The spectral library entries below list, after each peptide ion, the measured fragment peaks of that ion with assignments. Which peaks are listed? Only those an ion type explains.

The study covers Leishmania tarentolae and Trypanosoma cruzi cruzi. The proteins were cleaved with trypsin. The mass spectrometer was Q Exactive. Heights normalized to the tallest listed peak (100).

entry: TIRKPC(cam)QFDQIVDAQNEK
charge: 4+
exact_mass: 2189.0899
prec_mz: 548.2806
m_z: [187.144,215.102,215.138,216.097,244.092,258.144,276.154,315.128,371.238,390.200,414.200,499.335,501.231,516.272,518.253,573.790,589.293,628.818,629.309,637.821,638.323,687.300,704.320,803.390,884.479]
abundance: [35,6,8,6,8,8,8,6,12,11,5,7,10,6,7,33,38,6,17,30,31,9,100,46,6]
label: ["a2","internal VD","b2","internal DQ-CO","internal DQ","y2-H2O","y2","internal DAQ","b3","y3","internal VDAQ","b4","y4-NH3","b8²⁺","y4","b9²⁺","y5","b10-H2O²⁺","b10-NH3²⁺","b10²⁺","b10²⁺ M+1","y6-NH3","y6","y7","b7"]
Certainty: very strong, 99%

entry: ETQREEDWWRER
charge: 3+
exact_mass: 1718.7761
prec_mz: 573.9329
m_z: [159.092,175.119,203.103,213.087,231.099,304.160,416.714,443.236,474.227,497.239,538.752,567.930,616.309,629.316,644.303,672.807,755.339,773.342,815.397,870.360,888.369,947.437,1074.443]
abundance: [62,59,10,10,5,16,75,19,5,6,11,12,5,28,6,9,5,16,9,20,100,6,5]
label: ["imm W","y1","a2","b2-H2O","b2","y2","y5²⁺","y3-NH3","y6²⁺","b4-H2O","y7²⁺","p-H2O³⁺","a5","y4-NH3","b5","y9-NH3²⁺","b6-H2O","b6","y5-NH3","b7-H2O","b7","y6","b8"]
Certainty: very strong, 99%